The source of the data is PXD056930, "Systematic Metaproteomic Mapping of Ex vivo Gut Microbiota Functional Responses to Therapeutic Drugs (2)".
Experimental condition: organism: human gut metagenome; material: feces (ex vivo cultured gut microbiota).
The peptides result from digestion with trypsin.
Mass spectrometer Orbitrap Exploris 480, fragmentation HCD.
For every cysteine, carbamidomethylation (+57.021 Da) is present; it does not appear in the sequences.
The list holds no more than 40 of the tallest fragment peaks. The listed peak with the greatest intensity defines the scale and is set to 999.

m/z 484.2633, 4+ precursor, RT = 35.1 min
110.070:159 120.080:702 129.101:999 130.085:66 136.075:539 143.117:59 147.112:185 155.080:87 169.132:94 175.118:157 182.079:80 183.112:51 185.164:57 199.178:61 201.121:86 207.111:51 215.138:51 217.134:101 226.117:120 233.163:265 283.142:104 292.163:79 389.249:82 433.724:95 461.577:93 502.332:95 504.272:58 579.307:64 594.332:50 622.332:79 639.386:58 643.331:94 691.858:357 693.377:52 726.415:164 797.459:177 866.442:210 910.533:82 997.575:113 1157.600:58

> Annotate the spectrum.
175.118 → y1 +R
389.249 → y3 +TL
502.332 → y4 +I
639.386 → y5 +H
726.415 → y6 +S
797.459 → y7 +A
910.533 → y8 +L
997.575 → y9 +S
1157.600 → y10 +C
579.307 → y10²⁺
643.331 → y12²⁺ +GA
691.858 → y13²⁺ +P
461.577 → y13³⁺
504.272 → y14³⁺ +K
233.163 → a2
155.080 → PG internal
183.112 → SL-H2O internal
201.121 → SL internal
215.138 → IT internal
226.117 → PGA internal
292.163 → YK internal
110.070 → imm(H)
120.080 → imm(F)
136.075 → imm(Y)

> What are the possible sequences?
LFYKPGACSLASHITLR
Conf.: 99%

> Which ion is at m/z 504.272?
m/z 504.272 represents y14³⁺, namely the last 14 residues (KPGACSLASHITLR), charge 3+.

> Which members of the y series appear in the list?
y1, y3, y4, y5, y6, y7, y8, y9, y10, y12, y13 and y14.

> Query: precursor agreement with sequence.
Calculation gives m/z 484.2634, hence an error of -0.2 ppm.